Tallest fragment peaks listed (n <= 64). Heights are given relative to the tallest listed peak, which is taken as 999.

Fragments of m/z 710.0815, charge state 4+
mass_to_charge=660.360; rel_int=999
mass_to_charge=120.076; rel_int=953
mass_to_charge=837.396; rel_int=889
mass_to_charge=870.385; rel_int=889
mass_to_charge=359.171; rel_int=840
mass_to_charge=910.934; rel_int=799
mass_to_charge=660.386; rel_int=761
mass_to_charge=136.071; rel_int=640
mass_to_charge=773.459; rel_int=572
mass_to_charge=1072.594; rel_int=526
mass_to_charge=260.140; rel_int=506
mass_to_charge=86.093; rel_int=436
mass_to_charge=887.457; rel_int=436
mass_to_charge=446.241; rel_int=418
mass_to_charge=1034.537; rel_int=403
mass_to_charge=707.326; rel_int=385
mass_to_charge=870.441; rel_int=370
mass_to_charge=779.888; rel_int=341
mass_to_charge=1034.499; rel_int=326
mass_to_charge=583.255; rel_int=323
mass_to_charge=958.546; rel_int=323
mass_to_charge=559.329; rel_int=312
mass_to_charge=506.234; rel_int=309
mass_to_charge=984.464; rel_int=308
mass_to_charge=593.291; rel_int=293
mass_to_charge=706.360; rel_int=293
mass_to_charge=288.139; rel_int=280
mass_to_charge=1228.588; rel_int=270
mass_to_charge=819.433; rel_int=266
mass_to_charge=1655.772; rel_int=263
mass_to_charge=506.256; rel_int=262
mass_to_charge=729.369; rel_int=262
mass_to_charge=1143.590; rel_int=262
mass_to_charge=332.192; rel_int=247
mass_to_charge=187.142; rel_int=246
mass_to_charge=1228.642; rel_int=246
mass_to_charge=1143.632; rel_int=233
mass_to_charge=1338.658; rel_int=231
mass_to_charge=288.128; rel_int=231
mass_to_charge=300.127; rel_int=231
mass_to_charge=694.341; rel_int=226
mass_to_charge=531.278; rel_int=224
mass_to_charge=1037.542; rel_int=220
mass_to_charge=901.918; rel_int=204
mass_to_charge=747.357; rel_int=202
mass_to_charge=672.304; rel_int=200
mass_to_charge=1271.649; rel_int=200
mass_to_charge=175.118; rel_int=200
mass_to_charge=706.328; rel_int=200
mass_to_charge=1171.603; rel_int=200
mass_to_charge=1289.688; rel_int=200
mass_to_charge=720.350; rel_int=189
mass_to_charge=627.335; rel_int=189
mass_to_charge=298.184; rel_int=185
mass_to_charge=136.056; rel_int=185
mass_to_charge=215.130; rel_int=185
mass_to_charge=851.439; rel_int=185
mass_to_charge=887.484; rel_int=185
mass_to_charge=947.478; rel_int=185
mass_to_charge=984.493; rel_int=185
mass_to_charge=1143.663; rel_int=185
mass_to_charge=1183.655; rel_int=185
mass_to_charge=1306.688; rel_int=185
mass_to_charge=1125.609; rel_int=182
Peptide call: (+57.02)-MVAFSNYFFDTTQGHSQINGC(+57.02)TVR (medium, 70%) / other (very low, 30%)
Identified fragments:
175.118	y(1)
706.328	y(6)
947.478	y(8)
1034.499	y(9)
1228.588	y(11)
779.888	y(14)(2+)
837.396	y(15)(2+)
910.934	y(16)(2+)
984.464	y(17)(2+)
288.139	b(2)
359.171	b(3)
506.234	b(4)
707.326	b(6)
870.385	b(7)
1338.658	y(12)-H2O
720.350	y(13)-H2O(2+)
1655.772	y(15)-H2O
901.918	y(16)-H2O(2+)
260.140	a(2)

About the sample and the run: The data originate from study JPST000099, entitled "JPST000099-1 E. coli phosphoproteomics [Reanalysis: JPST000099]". The sample was sourced from Escherichia coli. Cleavage enzyme: trypsin. Acquisition was done on TripleTOF 5600.